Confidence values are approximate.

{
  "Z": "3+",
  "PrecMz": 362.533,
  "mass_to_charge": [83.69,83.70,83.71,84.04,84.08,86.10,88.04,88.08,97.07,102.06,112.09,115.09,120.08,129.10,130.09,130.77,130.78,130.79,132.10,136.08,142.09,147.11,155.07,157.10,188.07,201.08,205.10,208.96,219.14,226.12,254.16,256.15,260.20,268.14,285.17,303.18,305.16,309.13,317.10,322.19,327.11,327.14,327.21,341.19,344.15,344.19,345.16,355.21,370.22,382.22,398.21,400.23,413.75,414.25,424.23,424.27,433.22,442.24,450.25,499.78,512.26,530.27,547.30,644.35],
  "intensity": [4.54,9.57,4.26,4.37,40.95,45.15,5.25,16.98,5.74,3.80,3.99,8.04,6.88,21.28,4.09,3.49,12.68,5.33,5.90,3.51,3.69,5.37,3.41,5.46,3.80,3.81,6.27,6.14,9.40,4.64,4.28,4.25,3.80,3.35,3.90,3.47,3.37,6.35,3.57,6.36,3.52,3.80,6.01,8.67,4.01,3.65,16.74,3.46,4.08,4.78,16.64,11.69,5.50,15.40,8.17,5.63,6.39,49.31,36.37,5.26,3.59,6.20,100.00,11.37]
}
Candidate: SPRTPPQRF
How sure: 99%
Alternative assignments: none in contention
Formula: C48H76N16O13
Cleavages seen: 6 of 8
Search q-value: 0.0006
Organism: Homo sapiens
Observed mass: 1084.577 Da
Residues whose order the peaks leave open: P2-R3, R8-F9
Assigned peaks: 84.04 immonium Q-NH3; 112.09 immonium R-NH3; 120.08 immonium F; 157.10 a2; 305.16 y2-NH3; 322.19 y2; 341.19 b3; 355.21 PRT internal; 382.22 PQR internal; 414.25 a4; 424.23 b4-H2O; 433.22 y3-NH3; 442.24 b4; 450.25 y3; 499.78 y8++; 530.27 y4-NH3; 547.30 y4; 644.35 y5

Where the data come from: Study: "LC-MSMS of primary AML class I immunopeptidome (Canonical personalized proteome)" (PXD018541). Organism of origin: Homo sapiens. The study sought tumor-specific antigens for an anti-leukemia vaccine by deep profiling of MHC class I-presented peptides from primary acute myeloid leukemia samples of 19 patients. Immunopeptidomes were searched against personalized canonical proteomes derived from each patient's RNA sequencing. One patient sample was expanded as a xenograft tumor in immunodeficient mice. About 98 million thawed leukemic blasts were snap-frozen. MHC class I peptides were immunopurified and analysed by label-free LC-MS/MS on a Q Exactive HF, mostly in two technical replicates per sample. The sample: material: leukemic blasts; clinical group: acute myeloid leukemia; extract: MHC class I peptides. The analysis was done without digesting the sample with a protease. Which instrument? Q Exactive HF.